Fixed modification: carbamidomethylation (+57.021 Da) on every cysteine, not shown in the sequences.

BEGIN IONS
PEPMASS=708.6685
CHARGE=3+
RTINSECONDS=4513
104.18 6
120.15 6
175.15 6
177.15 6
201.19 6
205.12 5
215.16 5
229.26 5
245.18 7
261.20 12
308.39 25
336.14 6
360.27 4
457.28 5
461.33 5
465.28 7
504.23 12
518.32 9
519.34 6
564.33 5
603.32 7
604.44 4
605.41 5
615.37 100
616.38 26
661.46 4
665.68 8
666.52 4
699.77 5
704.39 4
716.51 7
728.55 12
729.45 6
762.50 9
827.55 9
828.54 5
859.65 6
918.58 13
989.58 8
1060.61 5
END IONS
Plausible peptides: {"GFMEVETPM(+15.99)MQVIPGGASAR": "55%", "GFMEVETPMM(+15.99)QVIPGGASAR": "45%"}
Precursor neutral mass: 2122.984 Da
Matched peaks, taking the likeliest candidate: {"Imm-M": 104.18, "Imm-F": 120.15, "y1": 175.15, "a2": 177.15, "b2": 205.12, "y2-NH3": 229.26, "y7++": 308.39, "b3": 336.14, "y5": 461.33, "b4": 465.28, "y6": 518.32, "b5": 564.33, "y7": 615.37, "y7 M+1": 616.38, "y14++": 716.51, "y8": 728.55, "y8 M+1": 729.45, "y9": 827.55, "y9 M+1": 828.54}

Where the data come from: Conditions of this sample: organism: Salmonella enterica serovar Typhimurium; material: cells; medium: M9CA medium with glucose. The proteins were cleaved with trypsin. Instrument used: Orbitrap Fusion Lumos. Fragment masses are of low resolution, good to about 0.5 m/z.